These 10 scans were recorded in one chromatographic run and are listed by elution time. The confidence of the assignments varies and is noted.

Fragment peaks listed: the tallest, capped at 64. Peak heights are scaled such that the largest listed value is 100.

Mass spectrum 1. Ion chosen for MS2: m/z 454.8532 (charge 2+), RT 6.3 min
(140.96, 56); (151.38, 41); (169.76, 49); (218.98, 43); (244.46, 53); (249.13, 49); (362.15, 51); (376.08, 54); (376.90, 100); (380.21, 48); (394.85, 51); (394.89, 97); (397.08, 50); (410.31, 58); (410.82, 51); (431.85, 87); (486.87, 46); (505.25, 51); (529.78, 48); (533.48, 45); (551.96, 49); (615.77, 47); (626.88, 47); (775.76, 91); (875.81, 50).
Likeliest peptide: unknown

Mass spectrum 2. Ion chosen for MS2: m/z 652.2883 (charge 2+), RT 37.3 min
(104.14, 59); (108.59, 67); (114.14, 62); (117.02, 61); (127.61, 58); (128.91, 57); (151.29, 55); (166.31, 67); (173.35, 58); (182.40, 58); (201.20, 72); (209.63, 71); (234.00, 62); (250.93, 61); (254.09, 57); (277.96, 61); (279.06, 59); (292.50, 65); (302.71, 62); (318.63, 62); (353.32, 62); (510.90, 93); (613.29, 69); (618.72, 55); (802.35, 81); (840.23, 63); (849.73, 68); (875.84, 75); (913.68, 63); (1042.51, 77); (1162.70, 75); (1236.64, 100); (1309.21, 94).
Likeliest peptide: unidentified

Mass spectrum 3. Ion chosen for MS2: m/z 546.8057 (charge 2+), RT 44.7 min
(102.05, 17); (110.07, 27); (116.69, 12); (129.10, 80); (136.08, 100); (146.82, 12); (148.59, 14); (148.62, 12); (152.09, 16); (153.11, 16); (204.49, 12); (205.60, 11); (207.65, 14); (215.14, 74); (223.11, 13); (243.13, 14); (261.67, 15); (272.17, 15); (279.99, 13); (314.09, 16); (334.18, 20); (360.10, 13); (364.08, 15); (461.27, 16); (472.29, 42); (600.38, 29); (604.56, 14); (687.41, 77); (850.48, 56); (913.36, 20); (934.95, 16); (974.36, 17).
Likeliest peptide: ELYSKVTPR
Chance of being right: 95%
Other candidates: none in contention
Calculated mass: 1091.5975 Da
Source protein: Ubiquitin-associated and SH3 domain-containing protein B (UBASH3B, Q8TF42)
Location: 17-25
Stretches of unproven order: E1-L2, V6-T7, P8-R9
Matched peaks:
* 102.05 = a1
* 136.08 = imm(Y)
* 215.14 = a2
* 243.13 = b2
* 272.17 = y2
* 472.29 = y4
* 600.38 = y5
* 687.41 = y6
* 850.48 = y7

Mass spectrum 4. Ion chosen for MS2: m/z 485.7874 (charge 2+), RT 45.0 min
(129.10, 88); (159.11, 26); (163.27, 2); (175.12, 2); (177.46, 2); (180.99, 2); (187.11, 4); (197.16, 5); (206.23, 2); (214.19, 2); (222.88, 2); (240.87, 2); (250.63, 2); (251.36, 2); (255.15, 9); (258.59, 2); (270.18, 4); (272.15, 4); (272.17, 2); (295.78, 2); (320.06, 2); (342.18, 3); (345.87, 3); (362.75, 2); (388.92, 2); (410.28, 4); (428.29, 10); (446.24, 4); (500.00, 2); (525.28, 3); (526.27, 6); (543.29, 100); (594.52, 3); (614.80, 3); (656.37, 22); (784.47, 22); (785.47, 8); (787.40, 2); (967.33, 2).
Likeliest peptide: VSKLNQGKP
Chance of being right: 35%
Other candidates: none in contention
Matched peaks:
* 159.11 = a2
* 187.11 = b2
* 272.15 = y5++
* 410.28 = b4-H2O
* 428.29 = b4
* 526.27 = y5-NH3
* 543.29 = y5
* 656.37 = y6
* 784.47 = y7

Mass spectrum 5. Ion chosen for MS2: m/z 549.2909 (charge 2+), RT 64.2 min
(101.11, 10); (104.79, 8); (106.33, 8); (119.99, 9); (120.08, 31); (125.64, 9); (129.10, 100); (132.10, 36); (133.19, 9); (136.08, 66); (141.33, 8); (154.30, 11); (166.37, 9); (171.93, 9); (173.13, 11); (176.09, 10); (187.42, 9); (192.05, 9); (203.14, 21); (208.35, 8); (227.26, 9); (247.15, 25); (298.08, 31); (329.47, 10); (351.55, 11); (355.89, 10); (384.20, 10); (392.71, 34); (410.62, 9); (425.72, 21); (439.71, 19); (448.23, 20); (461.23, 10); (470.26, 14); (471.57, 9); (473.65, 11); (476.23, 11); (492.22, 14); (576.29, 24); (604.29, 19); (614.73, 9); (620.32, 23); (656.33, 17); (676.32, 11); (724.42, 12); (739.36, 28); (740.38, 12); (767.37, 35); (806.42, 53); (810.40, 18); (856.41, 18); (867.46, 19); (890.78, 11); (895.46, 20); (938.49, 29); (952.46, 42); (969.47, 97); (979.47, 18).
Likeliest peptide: KYGRDFQAI
Chance of being right: 98%
Other candidates: none in contention
Calculated mass: 1096.5665 Da
Source protein: REST corepressor 1 (RCOR1, Q9UKL0)
Location: 400-408
Stretches of unproven order: G3-D5
Matched peaks:
* 101.11 = a1
* 120.08 = imm(F)
* 132.10 = y1
* 136.08 = imm(Y)
* 203.14 = y2
* 384.20 = b6++
* 439.71 = b7-NH3++
* 448.23 = b7++
* 476.23 = int(GRDF)
* 492.22 = int(YGRD)
* 620.32 = b5
* 806.42 = y7
* 952.46 = y8-NH3
* 969.47 = y8

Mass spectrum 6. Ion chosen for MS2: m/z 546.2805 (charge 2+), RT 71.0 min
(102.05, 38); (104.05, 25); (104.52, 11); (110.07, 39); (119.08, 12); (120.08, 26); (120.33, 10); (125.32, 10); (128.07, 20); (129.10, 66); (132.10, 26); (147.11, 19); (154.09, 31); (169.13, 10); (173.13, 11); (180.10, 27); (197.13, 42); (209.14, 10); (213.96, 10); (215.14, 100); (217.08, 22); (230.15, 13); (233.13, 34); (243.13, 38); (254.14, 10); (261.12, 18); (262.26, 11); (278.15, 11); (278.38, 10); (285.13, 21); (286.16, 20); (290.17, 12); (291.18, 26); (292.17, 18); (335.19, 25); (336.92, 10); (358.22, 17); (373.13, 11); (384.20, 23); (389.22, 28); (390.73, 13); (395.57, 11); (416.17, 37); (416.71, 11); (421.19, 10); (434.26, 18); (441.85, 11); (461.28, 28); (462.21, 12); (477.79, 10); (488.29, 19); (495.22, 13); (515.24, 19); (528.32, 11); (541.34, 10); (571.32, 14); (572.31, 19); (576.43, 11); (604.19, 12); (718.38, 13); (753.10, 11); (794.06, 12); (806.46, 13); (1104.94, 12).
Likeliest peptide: EIMFHVSTK
Chance of being right: 95%
Other candidates: none in contention
Calculated mass: 1090.5481 Da
Stretches of unproven order: E1-I2, S7-T8
Matched peaks:
* 102.05 = a1
* 104.05 = imm(M)
* 110.07 = imm(H)
* 120.08 = imm(F)
* 129.10 = y1-H2O
* 147.11 = y1
* 215.14 = a2
* 230.15 = y2-H2O
* 243.13 = b2
* 286.16 = y5++
* 335.19 = y3
* 384.20 = int(FHV)
* 416.17 = int(MFH)
* 416.71 = y7-NH3++
* 434.26 = y4
* 515.24 = int(MFHV)
* 571.32 = y5
* 718.38 = y6

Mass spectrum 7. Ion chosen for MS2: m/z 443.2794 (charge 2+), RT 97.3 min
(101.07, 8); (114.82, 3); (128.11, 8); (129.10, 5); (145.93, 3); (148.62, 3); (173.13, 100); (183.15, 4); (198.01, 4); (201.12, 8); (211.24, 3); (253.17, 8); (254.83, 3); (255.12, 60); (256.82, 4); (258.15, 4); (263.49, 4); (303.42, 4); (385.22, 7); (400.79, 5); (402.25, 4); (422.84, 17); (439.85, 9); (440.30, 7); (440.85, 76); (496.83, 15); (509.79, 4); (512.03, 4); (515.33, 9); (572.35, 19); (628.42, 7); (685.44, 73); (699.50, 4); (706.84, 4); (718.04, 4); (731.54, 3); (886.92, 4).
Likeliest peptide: unknown

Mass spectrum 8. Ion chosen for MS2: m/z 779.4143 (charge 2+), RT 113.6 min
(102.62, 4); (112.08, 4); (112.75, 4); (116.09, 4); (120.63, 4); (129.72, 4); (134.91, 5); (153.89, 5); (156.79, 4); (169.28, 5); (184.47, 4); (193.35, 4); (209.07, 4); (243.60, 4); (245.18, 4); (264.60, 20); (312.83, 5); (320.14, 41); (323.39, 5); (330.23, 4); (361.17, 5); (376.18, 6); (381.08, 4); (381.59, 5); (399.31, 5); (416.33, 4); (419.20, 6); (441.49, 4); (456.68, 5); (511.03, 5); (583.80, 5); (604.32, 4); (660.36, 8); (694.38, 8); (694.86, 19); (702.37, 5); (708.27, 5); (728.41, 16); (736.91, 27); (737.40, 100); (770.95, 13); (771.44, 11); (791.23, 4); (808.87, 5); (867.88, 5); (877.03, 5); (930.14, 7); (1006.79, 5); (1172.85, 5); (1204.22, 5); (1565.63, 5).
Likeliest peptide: not identified

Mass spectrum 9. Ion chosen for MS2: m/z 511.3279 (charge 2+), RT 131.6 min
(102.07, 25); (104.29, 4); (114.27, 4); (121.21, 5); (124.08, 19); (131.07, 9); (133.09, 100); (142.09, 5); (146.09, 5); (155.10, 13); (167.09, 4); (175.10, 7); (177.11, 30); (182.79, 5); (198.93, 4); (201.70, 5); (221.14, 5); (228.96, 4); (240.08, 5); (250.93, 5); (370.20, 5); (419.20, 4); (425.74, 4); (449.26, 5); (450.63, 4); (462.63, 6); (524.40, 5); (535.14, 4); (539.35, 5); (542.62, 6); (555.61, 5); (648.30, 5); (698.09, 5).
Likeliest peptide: unidentified

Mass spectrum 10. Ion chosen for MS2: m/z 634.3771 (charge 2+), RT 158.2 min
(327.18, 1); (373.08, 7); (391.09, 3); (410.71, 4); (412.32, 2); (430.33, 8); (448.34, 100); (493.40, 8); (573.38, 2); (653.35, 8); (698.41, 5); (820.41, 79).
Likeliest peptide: no peptide assigned

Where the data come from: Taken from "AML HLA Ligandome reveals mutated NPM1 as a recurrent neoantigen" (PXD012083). This one is from Homo sapiens. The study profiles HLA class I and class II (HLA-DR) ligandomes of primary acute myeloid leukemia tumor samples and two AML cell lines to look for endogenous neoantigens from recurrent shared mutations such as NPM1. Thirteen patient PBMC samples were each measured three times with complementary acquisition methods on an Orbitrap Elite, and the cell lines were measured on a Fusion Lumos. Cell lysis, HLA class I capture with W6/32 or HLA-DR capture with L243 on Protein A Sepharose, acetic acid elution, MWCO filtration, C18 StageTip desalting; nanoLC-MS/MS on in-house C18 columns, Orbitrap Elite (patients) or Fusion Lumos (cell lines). Recorded for this sample: material: peripheral blood mononuclear cells; clinical group: acute myeloid leukemia; extract: HLA-bound peptides (immunoprecipitation). These are peptides measured without any protease digest. Acquired with HCD fragmentation.